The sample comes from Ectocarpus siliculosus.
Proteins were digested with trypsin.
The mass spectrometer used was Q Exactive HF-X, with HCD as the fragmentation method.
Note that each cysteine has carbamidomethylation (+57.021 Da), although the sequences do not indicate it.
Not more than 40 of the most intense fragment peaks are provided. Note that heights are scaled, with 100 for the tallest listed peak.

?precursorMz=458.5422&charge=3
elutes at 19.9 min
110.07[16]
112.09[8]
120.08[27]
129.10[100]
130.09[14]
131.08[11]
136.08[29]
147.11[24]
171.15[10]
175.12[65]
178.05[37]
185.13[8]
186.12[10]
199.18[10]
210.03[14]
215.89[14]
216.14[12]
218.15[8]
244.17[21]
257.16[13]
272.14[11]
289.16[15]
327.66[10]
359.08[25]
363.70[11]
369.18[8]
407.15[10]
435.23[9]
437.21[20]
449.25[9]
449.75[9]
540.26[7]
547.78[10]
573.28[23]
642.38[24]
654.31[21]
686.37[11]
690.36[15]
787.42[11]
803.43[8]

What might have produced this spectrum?
- RDPFGM[Oxidation]GGGGHGGR, 99%

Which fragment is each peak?
110.07	imm H
112.09	imm R-17
120.08	imm F
175.12	y1
272.14	b2
289.16	y3
327.66	y8^2
369.18	b3
437.21	precursor-64^3
540.26	y6
573.28	b5
654.31	y8

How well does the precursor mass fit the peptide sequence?
The calculated m/z is 458.5424, so the error is -0.5 ppm.

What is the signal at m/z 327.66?
The ion y8^2 gives the peak at m/z 327.66; it corresponds to the last 8 residues (GGGGHGGR), charge 2+.

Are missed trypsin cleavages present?
Cleavage did not occur after R1; the total is 1.

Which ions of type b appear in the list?
b2, b3 and b5.